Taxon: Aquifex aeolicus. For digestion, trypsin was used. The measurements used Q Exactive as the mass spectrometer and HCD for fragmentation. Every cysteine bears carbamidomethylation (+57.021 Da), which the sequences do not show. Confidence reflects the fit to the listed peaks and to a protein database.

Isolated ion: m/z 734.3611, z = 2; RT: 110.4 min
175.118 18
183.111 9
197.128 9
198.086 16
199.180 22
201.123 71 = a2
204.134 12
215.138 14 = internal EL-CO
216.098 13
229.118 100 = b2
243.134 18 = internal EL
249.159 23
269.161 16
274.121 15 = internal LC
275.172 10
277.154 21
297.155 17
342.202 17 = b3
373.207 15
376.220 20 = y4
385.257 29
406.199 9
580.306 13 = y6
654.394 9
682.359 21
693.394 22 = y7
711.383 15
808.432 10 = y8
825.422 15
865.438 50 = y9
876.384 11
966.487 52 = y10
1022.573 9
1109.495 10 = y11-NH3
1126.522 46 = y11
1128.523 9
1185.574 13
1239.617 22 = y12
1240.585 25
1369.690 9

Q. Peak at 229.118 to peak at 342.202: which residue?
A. A difference of 113.084 is observed; it matches leucine or isoleucine (L/I), residue mass 113.084.

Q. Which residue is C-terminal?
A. Lysine (K)

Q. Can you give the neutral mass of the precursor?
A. 1466.708 Da, found by subtracting 1.00728 from the m/z and multiplying the difference by 2.

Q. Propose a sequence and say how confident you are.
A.
1. VELCTGDLGFSAAK, almost certain

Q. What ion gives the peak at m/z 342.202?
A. That's b3 at m/z 342.202, in other words the first 3 residues (VEL), charge 1+.

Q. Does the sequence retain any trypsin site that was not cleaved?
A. None.

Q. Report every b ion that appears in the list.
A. b2 and b3.

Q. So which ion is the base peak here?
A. The signal at m/z 229.118 corresponds to b2, namely the first 2 residues (VE), charge 1+.